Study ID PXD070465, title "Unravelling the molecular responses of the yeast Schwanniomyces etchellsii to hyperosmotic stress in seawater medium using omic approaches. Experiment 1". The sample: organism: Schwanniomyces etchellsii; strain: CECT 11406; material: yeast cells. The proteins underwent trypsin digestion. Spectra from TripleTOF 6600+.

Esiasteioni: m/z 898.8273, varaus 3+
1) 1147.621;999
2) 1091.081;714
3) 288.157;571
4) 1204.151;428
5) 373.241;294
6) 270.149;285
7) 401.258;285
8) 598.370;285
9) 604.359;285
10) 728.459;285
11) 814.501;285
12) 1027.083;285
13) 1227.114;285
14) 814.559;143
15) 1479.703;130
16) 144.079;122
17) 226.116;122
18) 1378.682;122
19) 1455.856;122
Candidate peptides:
1. SSLILELYQESDFNKLPITLAATK (90%)
Elemental formula: C123H200N28O39; Matched intensity: 61%; Bond coverage: 6 of 23; Precursor neutral mass: 2693.460 Da
Peak labels: 604.359 is y6 | 814.501 is y8 | 1091.081 is y19(2+) | 1147.621 is y20(2+) | 1204.151 is y21(2+) | 288.157 is b3 | 1378.682 is b12 | 270.149 is b3-H2O